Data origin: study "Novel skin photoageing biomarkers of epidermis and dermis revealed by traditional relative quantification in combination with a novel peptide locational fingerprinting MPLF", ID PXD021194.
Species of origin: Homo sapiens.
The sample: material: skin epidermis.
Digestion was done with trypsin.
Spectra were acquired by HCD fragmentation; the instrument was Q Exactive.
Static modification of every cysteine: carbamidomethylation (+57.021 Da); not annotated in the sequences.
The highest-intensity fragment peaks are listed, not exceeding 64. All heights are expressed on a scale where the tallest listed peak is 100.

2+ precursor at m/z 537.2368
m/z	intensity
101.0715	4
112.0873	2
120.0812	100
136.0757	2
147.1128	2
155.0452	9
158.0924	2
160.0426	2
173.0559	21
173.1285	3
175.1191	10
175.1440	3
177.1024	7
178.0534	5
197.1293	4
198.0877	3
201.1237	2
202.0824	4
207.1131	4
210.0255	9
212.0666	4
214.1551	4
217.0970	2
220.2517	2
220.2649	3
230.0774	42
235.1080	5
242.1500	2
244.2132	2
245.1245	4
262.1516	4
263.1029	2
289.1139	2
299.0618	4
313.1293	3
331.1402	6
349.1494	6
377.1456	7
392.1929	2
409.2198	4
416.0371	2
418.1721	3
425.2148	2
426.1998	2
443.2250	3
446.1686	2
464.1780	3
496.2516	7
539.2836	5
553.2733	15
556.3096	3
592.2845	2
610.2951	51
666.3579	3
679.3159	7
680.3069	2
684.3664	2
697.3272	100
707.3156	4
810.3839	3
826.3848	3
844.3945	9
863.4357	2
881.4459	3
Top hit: NDFSNSAYR
Match confidence: 0.75
Measured neutral mass: 1072.459 Da
Fragment matches:
101.0715	4	none
112.0873	2	imm R-NH3
120.0812	100	imm F
136.0757	2	imm Y
147.1128	2	none
155.0452	9	none
158.0924	2	y1-NH3
160.0426	2	none
173.0559	21	none
173.1285	3	none
175.1191	10	y1
175.1440	3	none
177.1024	7	none
178.0534	5	none
197.1293	4	none
198.0877	3	none
201.1237	2	none
202.0824	4	a2
207.1131	4	internal-FS-CO
210.0255	9	none
212.0666	4	b2-H2O
214.1551	4	none
217.0970	2	internal-FS-H2O
220.2517	2	none
220.2649	3	none
230.0774	42	b2
235.1080	5	internal-FS
242.1500	2	none
244.2132	2	none
245.1245	4	none
262.1516	4	none
263.1029	2	internal-DF
289.1139	2	internal-SNS
299.0618	4	none
313.1293	3	none
331.1402	6	none
349.1494	6	a3
377.1456	7	b3
392.1929	2	y3-NH3
409.2198	4	y3
416.0371	2	none
418.1721	3	none
425.2148	2	none
426.1998	2	none
443.2250	3	none
446.1686	2	b4-H2O
464.1780	3	b4
496.2516	7	y4
539.2836	5	none
553.2733	15	none
556.3096	3	none
592.2845	2	y5-H2O
610.2951	51	y5
666.3579	3	none
679.3159	7	y6-H2O
680.3069	2	y6-NH3
684.3664	2	none
697.3272	100	y6
707.3156	4	none
810.3839	3	none
826.3848	3	y7-H2O
844.3945	9	y7
863.4357	2	none
881.4459	3	none